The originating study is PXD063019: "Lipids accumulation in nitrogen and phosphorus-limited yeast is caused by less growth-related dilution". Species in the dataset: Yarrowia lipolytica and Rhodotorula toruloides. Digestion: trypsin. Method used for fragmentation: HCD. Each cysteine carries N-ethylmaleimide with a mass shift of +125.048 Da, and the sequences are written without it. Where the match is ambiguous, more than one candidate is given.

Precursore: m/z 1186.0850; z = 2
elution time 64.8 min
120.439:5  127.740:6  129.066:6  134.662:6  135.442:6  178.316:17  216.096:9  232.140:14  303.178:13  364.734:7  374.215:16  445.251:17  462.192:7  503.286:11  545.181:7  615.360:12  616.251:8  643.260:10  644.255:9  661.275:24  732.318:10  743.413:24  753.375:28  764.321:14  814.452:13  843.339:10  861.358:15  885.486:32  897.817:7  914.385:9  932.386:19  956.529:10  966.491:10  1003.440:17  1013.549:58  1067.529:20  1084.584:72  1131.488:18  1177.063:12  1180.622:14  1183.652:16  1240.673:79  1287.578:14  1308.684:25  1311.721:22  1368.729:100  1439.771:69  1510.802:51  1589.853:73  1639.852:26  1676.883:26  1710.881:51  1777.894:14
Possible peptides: {"ASSSDNVAEAAGAGVAGAAAGAGLAAAGR": "99%"}
Modifications: none
Formula: C95H159N33O38
Theoretical neutral mass: 2370.1524 Da
Error: +1.3 ppm
Share of listed intensity explained: 74%
Backbone bonds with an ion: 19 of 28
Protein's organism: Rhodotorula toruloides
Stretches of unproven order: A1-V7, G21-A22, G23-L24, G28-R29
Annotated peaks: 232.140 y2, 303.178 y3, 374.215 y4, 445.251 y5, 615.360 y7, 743.413 y9, 814.452 y10, 885.486 y11, 956.529 y12, 1013.549 y13, 1084.584 y14, 1183.652 y15, 1240.673 y16, 1311.721 y17, 1368.729 y18, 1439.771 y19, 1510.802 y20, 1639.852 y21, 1710.881 y22, 661.275 b7, 732.318 b8, 861.358 b9, 932.386 b10, 1003.440 b11, 1131.488 b13, 1287.578 b15, 545.181 b6-NH3, 643.260 b7-H2O, 644.255 b7-NH3, 843.339 b9-H2O, 914.385 b10-H2O, 1177.063 prec-H2O^2+, 129.066 int AG